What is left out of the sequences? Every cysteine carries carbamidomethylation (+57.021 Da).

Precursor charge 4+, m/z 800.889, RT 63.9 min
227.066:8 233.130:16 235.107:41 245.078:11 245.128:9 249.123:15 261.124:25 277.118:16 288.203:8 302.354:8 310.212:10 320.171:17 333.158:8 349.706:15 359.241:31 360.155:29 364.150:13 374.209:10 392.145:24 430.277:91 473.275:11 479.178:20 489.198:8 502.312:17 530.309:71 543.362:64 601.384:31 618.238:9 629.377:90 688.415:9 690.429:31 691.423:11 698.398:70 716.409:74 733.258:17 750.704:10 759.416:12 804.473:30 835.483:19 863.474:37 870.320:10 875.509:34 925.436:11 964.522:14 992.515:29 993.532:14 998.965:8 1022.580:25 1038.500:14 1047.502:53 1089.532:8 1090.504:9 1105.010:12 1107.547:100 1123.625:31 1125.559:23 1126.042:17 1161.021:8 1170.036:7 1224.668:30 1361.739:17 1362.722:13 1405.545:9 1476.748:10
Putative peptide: RYPIVSFEDPFDEEDHTTFANFLAALR
Probability: 0.99
Modified residues: none | Chemical formula: C147H210N36O45 | Theoretical neutral mass: 3199.5251 Da | Share of listed intensity explained: 90% | Neutral mass: 3199.527 Da
Annotated peaks:
288.20: y2
359.24: y3
430.28: y4
543.36: y5
690.43: y6
804.47: y7
875.51: y8
1022.58: y9
1123.63: y10
1224.67: y11
1361.74: y12
1476.75: y13
925.44: y16(2+)
998.97: y17(2+)
1047.50: y18(2+)
1105.01: y19(2+)
320.17: b2
530.31: b4
629.38: b5
716.41: b6
863.47: b7
992.52: b8
1107.55: b9
1038.50: y18-H2O(2+)
1161.02: y20-NH3(2+)
698.40: b6-H2O
349.71: b6-H2O(2+)
1089.53: b9-H2O
502.31: a4
601.38: a5
688.42: a6
835.48: a7
964.52: a8
227.07: int(ED-H2O)
233.13: int(YP-CO)
235.11: int(SF)
245.08: int(ED)
245.13: int(PF)
249.12: int(TF)
261.12: int(YP)
277.12: int(FE)
310.21: int(PIV)
333.16: int(FAN)
360.16: int(DPF)
364.15: int(SFE)
374.21: int(YPI)
392.15: int(FED)
473.28: int(YPIV)
479.18: int(SFED)
489.20: int(FEDP)
618.24: int(PFDEE)

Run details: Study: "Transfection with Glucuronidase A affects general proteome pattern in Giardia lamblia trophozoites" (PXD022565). The sample comes from Giardia duodenalis assemblage B. Recorded for this sample: strain: WBC6; material: trophozoites; genotype: wild type (untransfected); medium: modified TYI-S-33. Protease for the digest: trypsin. Instrument: Q Exactive HF; fragmentation: HCD.